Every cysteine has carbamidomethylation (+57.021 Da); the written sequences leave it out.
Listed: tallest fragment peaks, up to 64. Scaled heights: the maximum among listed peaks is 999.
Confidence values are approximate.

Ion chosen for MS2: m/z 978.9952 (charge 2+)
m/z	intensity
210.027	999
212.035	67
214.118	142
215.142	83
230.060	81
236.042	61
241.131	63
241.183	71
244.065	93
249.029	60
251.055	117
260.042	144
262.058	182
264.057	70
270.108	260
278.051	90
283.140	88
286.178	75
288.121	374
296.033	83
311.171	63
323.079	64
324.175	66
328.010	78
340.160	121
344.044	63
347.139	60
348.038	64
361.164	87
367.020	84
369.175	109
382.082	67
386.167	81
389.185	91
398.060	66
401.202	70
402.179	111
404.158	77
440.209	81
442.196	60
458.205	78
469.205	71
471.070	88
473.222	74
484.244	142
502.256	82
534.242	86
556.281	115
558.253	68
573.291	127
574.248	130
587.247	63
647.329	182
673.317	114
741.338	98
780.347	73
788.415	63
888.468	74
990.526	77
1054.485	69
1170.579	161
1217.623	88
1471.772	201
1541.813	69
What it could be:
  (ac)-SSAITALTPNQVNDELNK 90%
Molecular formula: C82H137N23O32 | Precursor mass error: -2.1 ppm | Intensity explained: 17% | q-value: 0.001 | Precursor neutral mass: 1955.976 Da
Fragment annotation: 270.108: b3-H2O | 288.121: b3 | 401.202: b4 | 484.244: b5-H2O | 502.256: b5 | 573.291: b6 | 1170.579: y10

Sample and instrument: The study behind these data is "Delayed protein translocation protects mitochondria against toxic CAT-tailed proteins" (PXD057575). Organism(s): Saccharomyces cerevisiae. The sample: material: cells; treatment: GFP-Trap pull-down of NS-mtGFP; medium: SLac-Ura with 0.5% galactose; time: 20 h growth; extract: on-bead tryptic digest. Digestion protease: trypsin. The instrument was impact II. Note that fragments of known charge are reported as if singly charged.